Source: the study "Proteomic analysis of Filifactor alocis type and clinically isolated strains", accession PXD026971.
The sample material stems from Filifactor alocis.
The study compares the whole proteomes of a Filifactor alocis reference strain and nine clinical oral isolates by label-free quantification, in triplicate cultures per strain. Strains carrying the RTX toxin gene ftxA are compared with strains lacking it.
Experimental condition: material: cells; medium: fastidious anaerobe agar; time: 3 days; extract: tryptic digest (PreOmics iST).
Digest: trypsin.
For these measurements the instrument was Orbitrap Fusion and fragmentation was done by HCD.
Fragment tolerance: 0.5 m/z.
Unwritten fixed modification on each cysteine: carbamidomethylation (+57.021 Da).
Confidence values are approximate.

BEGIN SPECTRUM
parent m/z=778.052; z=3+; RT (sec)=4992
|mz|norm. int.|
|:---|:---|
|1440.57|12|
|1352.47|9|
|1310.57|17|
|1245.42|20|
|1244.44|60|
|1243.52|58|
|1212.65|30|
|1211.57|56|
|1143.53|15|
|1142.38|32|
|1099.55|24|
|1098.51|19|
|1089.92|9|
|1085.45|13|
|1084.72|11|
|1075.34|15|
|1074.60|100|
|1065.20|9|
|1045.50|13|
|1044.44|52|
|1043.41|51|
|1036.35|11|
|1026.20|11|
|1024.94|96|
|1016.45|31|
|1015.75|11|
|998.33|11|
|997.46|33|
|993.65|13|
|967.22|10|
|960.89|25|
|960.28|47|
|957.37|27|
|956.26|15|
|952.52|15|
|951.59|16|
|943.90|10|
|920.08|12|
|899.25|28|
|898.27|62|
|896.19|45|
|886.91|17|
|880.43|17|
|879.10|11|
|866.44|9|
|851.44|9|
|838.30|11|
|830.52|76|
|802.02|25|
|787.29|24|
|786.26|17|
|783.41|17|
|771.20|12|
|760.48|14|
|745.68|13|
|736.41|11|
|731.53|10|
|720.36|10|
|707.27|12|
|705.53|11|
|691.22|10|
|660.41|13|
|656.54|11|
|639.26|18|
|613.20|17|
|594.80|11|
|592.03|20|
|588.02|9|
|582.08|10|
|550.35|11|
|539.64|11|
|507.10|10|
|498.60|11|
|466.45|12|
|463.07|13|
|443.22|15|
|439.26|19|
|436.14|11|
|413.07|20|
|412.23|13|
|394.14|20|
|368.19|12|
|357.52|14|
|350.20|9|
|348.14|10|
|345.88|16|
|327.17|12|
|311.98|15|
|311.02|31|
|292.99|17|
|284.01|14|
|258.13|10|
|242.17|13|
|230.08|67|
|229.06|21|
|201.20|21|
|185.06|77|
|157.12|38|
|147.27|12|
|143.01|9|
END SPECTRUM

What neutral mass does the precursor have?
2331.134 Da. Working: subtract the proton mass 1.00728 from the m/z, then multiply by 3.

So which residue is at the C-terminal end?
K, lysine.

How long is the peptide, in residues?
Its length is 20 residues.

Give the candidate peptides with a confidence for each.
ALVEEMGYEVLTVDTSEYRK
Assignment confidence: very high
Next best: nothing close

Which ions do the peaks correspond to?
- 1074.60: y18^2
- 1024.94: y17^2
- 185.06: b2
- 830.52: y14^2
- 898.27: y7
- 1211.57: y10
- 960.28: y16^2
- 896.19: y15^2
- 157.12: a2
- 997.46: y8
- 1212.65: y10 13C
- 899.25: y7 13C
- 802.02: y13^2
- 413.07: b4
- 1098.51: y9
- 1310.57: y11
- 783.41: y6
- 284.01: b3
- 998.33: y8 13C
- 720.36: y12^2

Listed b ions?
b2, b3 and b4.